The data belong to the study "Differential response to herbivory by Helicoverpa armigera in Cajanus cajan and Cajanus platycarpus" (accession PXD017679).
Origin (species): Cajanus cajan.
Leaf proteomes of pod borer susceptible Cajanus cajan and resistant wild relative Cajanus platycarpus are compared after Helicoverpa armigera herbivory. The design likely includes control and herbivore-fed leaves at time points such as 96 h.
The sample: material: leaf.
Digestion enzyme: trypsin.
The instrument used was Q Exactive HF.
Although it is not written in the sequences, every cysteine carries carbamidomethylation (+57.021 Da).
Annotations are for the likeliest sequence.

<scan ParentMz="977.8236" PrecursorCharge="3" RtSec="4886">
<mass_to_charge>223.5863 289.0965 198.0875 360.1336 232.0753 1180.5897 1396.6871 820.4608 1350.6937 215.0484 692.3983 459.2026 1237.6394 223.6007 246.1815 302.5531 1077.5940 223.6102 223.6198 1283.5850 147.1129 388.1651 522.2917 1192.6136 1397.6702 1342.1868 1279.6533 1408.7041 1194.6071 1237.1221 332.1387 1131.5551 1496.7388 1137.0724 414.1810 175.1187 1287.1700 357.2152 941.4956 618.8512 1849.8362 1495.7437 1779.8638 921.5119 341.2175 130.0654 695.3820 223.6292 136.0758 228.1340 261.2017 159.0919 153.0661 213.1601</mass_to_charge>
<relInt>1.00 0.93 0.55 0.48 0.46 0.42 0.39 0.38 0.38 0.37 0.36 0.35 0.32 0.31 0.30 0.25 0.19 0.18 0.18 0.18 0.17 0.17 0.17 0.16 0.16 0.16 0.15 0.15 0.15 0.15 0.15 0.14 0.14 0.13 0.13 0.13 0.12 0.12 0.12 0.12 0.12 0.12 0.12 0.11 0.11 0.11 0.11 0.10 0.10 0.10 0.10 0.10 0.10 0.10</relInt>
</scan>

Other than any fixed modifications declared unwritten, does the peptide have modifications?
No modifications to list.

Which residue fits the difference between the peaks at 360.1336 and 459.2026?
The observed gap, 99.0690, agrees with the residue mass of valine (V), 99.0684.

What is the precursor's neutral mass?
Neutral mass: 2930.449 Da; formula: (m/z − 1.00728) × 3.

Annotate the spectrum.
147.1129 y1, 246.1815 y2, 522.2917 y4, 692.3983 y6, 820.4608 y8, 921.5119 y9, 1077.5940 y11, 1192.6136 y12, 1279.6533 y13, 1408.7041 y14, 1180.5897 y22^2, 1237.1221 y23^2, 1350.6937 y26^2, 232.0753 b2, 289.0965 b3, 360.1336 b4, 459.2026 b5, 941.4956 b9, 357.2152 y3-H2O, 1342.1868 y26-NH3^2, 332.1387 a4, 213.1601 VI internal, 228.1340 GAV internal, 341.2175 GAVI internal, 388.1651 CGAV internal

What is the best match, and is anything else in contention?
  ACGAVIVNRPDELQESDVGTGAGLFEVK 99%

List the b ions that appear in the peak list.
b2, b3, b4, b5 and b9.

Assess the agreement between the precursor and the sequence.
The calculated m/z is 977.8221, so the error is +1.6 ppm.